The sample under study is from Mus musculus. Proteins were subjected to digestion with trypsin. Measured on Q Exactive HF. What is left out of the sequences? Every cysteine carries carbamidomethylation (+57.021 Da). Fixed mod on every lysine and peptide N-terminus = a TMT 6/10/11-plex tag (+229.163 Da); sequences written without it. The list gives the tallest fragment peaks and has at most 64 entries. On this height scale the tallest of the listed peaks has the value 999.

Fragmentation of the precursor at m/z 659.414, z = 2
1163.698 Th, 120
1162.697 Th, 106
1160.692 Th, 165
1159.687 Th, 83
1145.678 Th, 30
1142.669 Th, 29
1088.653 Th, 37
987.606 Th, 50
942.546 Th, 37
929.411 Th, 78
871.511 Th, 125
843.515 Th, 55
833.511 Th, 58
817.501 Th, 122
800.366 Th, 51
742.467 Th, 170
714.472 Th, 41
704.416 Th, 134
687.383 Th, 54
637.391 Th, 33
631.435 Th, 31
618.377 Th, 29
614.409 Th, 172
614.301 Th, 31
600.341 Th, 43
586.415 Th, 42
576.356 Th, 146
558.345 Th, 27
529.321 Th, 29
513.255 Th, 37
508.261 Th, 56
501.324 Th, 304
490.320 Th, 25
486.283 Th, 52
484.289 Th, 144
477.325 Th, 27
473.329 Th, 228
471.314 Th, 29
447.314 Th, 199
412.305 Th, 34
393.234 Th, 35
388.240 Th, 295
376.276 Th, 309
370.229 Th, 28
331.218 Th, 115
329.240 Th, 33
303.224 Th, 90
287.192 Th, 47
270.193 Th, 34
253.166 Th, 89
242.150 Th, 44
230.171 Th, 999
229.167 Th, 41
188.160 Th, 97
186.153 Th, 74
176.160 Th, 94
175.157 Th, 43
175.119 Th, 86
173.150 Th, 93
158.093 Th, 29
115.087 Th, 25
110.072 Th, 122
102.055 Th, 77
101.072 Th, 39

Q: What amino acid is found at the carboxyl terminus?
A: Lysine [K].

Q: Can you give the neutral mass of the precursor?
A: 1316.813 Da, where the mass equals 2 times (m/z − 1.00728).

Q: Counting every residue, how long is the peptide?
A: 8 amino acid residues.

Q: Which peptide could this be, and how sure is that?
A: TGILQEAK
Conf.: confident, 99%

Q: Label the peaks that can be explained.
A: 101.072 [immonium Q], 102.055 [immonium E], 230.171 [cleaved tag], 242.150 [LQ internal], 303.224 [a1], 331.218 [b1], 370.229 [b2-H2O], 376.276 [y1], 388.240 [b2], 447.314 [y2], 473.329 [a3], 501.324 [b3], 558.345 [y3-H2O], 576.356 [y3], 586.415 [a4], 614.409 [b4], 687.383 [y4-NH3], 704.416 [y4], 714.472 [a5], 742.467 [b5], 817.501 [y5], 843.515 [a6], 871.511 [b6], 942.546 [b7], 987.606 [y7]

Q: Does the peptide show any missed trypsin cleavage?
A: The peptide contains none.